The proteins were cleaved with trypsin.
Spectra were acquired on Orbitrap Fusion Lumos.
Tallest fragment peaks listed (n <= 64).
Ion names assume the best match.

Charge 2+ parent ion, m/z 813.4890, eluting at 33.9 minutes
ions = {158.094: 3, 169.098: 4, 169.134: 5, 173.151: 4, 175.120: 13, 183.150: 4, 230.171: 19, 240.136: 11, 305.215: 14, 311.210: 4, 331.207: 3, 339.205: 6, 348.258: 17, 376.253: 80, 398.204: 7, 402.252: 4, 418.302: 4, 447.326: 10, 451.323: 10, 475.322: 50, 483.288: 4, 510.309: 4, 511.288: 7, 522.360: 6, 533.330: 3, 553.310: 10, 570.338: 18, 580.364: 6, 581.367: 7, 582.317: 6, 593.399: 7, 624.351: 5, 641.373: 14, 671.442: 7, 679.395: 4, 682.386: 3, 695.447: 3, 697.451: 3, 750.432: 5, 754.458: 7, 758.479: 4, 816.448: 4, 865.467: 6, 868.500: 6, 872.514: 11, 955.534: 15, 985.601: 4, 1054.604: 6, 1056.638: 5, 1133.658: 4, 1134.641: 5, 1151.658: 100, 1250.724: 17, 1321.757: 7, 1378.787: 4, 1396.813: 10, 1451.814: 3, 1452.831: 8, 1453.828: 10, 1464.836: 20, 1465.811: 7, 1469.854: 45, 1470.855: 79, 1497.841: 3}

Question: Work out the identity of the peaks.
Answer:
mz,ion
158.094,y1-NH3
169.098,int(AP)
175.120,y1
240.136,int(APA)
305.215,tag ion
331.207,y3
339.205,int(PAAV)
348.258,a1
376.253,b1
398.204,int(PVSN)
402.252,y4
447.326,a2
475.322,b2
511.288,int(PVSNI)
553.310,y6-NH3
570.338,y6
624.351,y7-NH3
641.373,y7
671.442,b4
754.458,y8
758.479,b5
868.500,y9
872.514,b6
955.534,y10
985.601,b7
1054.604,y11
1056.638,b8
1133.658,y12-H2O
1134.641,y12-NH3
1151.658,y12
1250.724,y13

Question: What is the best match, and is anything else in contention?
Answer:
#1 [TMTpro]-AVPVSNIAPAAVGR (confidence 0.99)

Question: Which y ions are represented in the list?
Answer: y1, y3, y4, y6, y7, y8, y9, y10, y11, y12 and y13.

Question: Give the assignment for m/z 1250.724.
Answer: m/z 1250.724 represents y13, namely the last 13 residues (VPVSNIAPAAVGR), charge 1+.

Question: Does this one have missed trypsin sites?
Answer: No.